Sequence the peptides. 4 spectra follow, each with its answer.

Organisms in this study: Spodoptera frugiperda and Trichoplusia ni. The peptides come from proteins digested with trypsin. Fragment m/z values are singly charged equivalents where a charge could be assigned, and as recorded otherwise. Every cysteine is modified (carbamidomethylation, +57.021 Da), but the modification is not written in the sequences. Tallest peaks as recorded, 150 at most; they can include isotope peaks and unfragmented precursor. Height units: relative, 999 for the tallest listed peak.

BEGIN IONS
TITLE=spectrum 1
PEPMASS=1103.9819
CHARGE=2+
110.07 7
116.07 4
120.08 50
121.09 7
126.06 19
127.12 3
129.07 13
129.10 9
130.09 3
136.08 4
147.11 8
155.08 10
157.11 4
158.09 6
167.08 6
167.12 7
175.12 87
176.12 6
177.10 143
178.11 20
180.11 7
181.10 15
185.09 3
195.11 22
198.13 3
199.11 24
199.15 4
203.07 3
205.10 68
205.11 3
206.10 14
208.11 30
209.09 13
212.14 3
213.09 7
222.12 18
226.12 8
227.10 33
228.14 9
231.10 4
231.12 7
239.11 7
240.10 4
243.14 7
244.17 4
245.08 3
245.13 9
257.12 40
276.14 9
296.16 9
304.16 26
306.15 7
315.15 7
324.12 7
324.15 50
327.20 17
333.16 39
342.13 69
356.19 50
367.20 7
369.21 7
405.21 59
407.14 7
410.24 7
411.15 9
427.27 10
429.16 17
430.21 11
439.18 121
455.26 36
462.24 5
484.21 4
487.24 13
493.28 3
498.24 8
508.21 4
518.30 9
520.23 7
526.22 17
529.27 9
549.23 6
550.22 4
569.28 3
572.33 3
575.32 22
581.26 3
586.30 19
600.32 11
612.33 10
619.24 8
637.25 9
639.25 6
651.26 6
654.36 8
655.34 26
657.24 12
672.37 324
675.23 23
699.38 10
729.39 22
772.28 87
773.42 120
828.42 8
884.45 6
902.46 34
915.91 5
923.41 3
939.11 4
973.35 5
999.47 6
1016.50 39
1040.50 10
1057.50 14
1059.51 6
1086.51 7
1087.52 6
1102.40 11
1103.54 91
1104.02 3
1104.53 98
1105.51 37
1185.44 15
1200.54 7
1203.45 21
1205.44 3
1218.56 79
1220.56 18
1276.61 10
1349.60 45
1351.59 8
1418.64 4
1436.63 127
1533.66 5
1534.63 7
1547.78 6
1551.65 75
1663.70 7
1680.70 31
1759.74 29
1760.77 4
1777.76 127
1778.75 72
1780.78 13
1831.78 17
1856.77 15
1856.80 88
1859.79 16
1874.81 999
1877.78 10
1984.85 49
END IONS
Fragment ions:
y1: 175.12
y2: 304.16
y3: 405.21
y4: 518.30
y5: 575.32
y6: 672.37
y7: 773.42
y8: 902.46
y9: 1016.50
y11: 1218.56
y12: 1349.60
y13: 1436.63
y14: 1551.65
y15: 1680.70
y16: 1777.76
y17: 1874.81
b2: 205.10
b3: 333.16
b4: 430.21
y1-H2O: 157.11
y1-NH3: 158.09
y6-H2O: 654.36
y6-NH3: 655.34
y8-H2O: 884.45
y9-NH3: 999.47
y10-NH3: 1086.51
y11-H2O: 1200.54
y14-H2O: 1533.66
y14-NH3: 1534.63
y16-H2O: 1759.74
y17-H2O: 1856.80
y18-H2O: 1984.85
b3-H2O: 315.15
a2: 177.10
int(PG): 155.08
int(PP-CO): 167.12
int(TP-H2O): 181.10
int(PP): 195.11
int(QP-CO): 198.13
int(TP): 199.11
int(DS): 203.07
int(PE-H2O): 209.09
int(ET-H2O): 213.09
int(QP): 226.12
int(PE): 227.10
int(ET): 231.10
int(ED): 245.08
int(FQ): 276.14
int(PPE-H2O): 306.15
int(PED-H2O): 324.12
int(PPE): 324.15
int(PED): 342.13
int(TPGL): 369.21
int(PEDS): 429.16
int(PPED): 439.18
int(PPEDS): 526.22
int(PEDSMD): 675.23
immonium F: 120.08
immonium F 13C: 121.09
y1 13C: 176.12
a2 13C: 178.11
b2 13C: 206.10
y16 13C: 1778.75
Putative IDs:
* GFQPPEDSMDSNETPGLTER: confident, 99%
Explained intensity: 75%; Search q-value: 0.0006; Order taken from the database: G1-F2, D10-S11

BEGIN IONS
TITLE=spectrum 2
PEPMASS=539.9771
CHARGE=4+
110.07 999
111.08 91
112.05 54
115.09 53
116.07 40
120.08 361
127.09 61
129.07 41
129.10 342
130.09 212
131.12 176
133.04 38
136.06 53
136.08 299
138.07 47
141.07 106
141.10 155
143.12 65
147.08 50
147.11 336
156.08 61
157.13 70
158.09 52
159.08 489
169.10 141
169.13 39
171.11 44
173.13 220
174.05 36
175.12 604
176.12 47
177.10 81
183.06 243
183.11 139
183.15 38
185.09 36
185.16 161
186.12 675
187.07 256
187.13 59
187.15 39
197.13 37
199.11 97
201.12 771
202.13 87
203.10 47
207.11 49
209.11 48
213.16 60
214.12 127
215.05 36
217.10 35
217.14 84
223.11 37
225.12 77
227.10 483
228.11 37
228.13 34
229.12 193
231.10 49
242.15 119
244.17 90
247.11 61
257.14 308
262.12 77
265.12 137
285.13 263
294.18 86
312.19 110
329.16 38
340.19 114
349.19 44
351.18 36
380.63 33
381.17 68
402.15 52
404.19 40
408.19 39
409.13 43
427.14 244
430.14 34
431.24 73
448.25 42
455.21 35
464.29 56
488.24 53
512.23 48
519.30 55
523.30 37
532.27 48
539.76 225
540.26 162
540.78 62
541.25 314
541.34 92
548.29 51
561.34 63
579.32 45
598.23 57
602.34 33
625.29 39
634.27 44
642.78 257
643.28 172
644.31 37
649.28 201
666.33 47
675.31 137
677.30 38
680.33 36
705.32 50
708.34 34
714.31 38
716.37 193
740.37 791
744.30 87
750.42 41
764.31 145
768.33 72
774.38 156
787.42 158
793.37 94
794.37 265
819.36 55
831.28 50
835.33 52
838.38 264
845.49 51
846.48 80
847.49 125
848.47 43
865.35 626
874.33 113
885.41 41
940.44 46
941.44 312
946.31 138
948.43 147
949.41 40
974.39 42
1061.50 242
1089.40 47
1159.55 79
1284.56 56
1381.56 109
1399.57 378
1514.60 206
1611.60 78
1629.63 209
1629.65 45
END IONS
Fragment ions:
y1: 175.12
y3: 404.19
y10: 1284.56
y10(2+): 642.78
y11: 1399.57
y12: 1514.60
y13: 1629.63
b2: 187.07
y1-NH3: 158.09
y10-NH3(2+): 634.27
y11-H2O: 1381.56
y13-H2O: 1611.60
a2: 159.08
immonium H: 110.07
immonium Y: 136.08
immonium H 13C: 111.08
y1 13C: 176.12
Putative IDs:
* DALDLDDDGHRDYDHNDR: probable, 90%
Explained intensity: 21%; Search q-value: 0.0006; Order taken from the database: D1-A2, L3-L5, G9-H15, N16-D17

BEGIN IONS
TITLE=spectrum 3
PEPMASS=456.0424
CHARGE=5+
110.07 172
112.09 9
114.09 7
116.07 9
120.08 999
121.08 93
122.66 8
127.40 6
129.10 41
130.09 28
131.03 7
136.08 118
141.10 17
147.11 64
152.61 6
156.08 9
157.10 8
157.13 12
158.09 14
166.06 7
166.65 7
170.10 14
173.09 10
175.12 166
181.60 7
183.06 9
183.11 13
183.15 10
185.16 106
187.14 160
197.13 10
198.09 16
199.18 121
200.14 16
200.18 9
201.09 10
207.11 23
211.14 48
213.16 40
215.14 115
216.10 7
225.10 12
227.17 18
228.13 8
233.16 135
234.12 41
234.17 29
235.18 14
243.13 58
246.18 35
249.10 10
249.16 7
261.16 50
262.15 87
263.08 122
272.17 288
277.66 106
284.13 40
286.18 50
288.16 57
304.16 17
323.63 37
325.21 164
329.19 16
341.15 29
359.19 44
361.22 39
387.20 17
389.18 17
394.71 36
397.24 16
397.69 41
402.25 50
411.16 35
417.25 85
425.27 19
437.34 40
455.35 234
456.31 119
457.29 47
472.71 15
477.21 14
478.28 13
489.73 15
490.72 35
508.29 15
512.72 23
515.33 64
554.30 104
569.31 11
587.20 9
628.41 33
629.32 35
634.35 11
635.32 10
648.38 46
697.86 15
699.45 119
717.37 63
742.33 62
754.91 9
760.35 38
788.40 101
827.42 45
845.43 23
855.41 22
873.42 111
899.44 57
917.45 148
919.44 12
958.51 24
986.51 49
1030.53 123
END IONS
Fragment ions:
y1: 175.12
y2: 304.16
y3: 417.25
y4: 554.30
y4(2+): 277.66
y5: 717.37
y5(2+): 359.19
y6: 788.40
y6(2+): 394.71
y7: 917.45
y8: 1030.53
y11(2+): 697.86
b2: 261.16
y1-NH3: 158.09
y7-H2O: 899.44
a2: 233.16
int(EA-CO): 173.09
int(LI-CO): 199.18
int(NI-CO): 200.14
int(EA): 201.09
int(IE-CO): 215.14
int(LI): 227.17
int(NI): 228.13
int(IE): 243.13
int(LHNI): 478.28
immonium H: 110.07
immonium R-NH3: 112.09
immonium F: 120.08
immonium Y: 136.08
immonium F 13C: 121.08
int(LI-CO) 13C: 200.18
a2 13C: 234.17
Putative IDs:
* FLIEEHLHNILEAYHLER: confident, 99%
Explained intensity: 49%; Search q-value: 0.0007; Order taken from the database: F1-L2, I3-L7, H8-I10

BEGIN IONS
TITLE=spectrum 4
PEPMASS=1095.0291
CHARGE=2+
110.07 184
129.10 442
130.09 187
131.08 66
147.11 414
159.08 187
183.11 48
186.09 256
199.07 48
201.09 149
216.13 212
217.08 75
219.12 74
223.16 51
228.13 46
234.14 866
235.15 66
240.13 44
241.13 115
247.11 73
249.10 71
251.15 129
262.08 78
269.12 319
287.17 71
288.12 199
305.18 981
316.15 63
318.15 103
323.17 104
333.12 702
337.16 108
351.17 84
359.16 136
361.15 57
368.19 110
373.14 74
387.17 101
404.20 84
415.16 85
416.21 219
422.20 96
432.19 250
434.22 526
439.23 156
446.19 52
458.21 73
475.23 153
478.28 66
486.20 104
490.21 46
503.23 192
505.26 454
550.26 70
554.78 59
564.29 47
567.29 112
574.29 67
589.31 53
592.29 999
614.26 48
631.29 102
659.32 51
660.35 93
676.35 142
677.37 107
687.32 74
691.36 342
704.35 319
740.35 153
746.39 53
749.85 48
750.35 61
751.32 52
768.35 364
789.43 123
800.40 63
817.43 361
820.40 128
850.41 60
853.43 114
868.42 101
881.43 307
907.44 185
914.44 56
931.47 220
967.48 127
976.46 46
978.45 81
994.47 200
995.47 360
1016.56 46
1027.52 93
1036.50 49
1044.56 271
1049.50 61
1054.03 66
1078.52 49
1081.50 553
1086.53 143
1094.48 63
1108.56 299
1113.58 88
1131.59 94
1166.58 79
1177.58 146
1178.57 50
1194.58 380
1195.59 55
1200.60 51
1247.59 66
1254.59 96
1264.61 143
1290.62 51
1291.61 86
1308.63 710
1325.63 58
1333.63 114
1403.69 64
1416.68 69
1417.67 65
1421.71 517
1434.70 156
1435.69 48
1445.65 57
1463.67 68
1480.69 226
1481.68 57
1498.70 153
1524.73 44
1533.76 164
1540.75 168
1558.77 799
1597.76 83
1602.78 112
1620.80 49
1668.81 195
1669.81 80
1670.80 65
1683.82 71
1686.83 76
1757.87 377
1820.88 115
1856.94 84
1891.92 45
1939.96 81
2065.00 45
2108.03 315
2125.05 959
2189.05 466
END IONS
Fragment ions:
y1: 147.11
y2: 234.14
y3: 305.18
y4: 434.22
y5: 505.26
y6: 592.29
y7: 691.36
y8: 820.40
y9: 907.44
y10: 994.47
y11: 1081.50
y12: 1194.58
y13: 1308.63
y14: 1421.71
y15: 1558.77
y16: 1686.83
y17: 1757.87
y18: 1856.94
b2: 186.09
b3: 333.12
b4: 432.19
b5: 503.23
b6: 631.29
b7: 768.35
b8: 881.43
b9: 995.47
b10: 1108.56
b10(2+): 554.78
b14: 1498.70
b14(2+): 749.85
b15: 1597.76
b19(2+): 978.45
y1-H2O: 129.10
y1-NH3: 130.09
y2-H2O: 216.13
y3-H2O: 287.17
y4-H2O: 416.21
y6-H2O: 574.29
y10-H2O: 976.46
y13-H2O: 1290.62
y13-NH3: 1291.61
y14-H2O: 1403.69
y15-H2O: 1540.75
y16-H2O: 1668.81
y19-CH4SO: 1939.96
b3-CH4SO: 269.12
b4-CH4SO: 368.19
b4-NH3: 415.16
b5-CH4SO: 439.23
b5-NH3: 486.20
b6-CH4SO: 567.29
b6-NH3: 614.26
b7-CH4SO: 704.35
b7-NH3: 751.32
b8-CH4SO: 817.43
b9-CH4SO: 931.47
b10-CH4SO: 1044.56
b11-CH4SO: 1131.59
b11-H2O: 1177.58
b11-NH3: 1178.57
b12-H2O: 1264.61
b14-CH4SO: 1434.70
b14-H2O: 1480.69
b15-CH4SO: 1533.76
b16-CH4SO: 1620.80
b18-CH4SO: 1820.88
b19-CH4SO: 1891.92
a5: 475.23
a7: 740.35
a8: 853.43
a9: 967.48
parent: 2189.05
int(SA-CO): 131.08
int(SA): 159.08
int(SE-H2O): 199.07
int(AE): 201.09
int(SE): 217.08
int(M(+15.99)V-CO): 219.12
int(HL-CO): 223.16
int(LN): 228.13
int(M(+15.99)V): 247.11
int(HL): 251.15
int(NM(+15.99)): 262.08
int(SAE): 288.12
int(SEV): 316.15
int(M(+15.99)VA): 318.15
int(AQH): 337.16
int(SAEA): 359.16
int(NM(+15.99)V): 361.15
int(HLNL): 478.28
immonium H: 110.07
y2 13C: 235.15
b14(2+) 13C: 750.35
y12 13C: 1195.59
b14-CH4SO 13C: 1435.69
y16-H2O 13C: 1669.81
Putative IDs:
* ANM(+15.99)VAQHLNLSSSEVSAEASK: confident, 99%
Explained intensity: 80%; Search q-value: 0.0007; Order taken from the database: A1-N2